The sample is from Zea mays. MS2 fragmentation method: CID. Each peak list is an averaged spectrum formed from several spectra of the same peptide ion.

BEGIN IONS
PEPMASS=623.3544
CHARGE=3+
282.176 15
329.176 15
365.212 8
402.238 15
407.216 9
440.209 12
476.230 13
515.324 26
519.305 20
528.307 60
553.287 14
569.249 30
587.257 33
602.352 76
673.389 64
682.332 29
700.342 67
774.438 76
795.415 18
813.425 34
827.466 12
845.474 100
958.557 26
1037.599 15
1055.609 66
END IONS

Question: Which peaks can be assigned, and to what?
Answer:
402.238,y3
515.324,y4
602.352,y5
673.389,y6
774.438,y7
845.474,y8
958.557,y9
1055.609,y10
528.307,y10++
587.257,b5
700.342,b6
813.425,b7
827.466,y8-H2O
1037.599,y10-H2O
519.305,y10-H2O++
569.249,b5-H2O
682.332,b6-H2O
795.415,b7-H2O
282.176,PIA internal
329.176,SQL internal

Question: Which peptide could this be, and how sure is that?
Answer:
* EIESQLLPIATASLNIR | 99%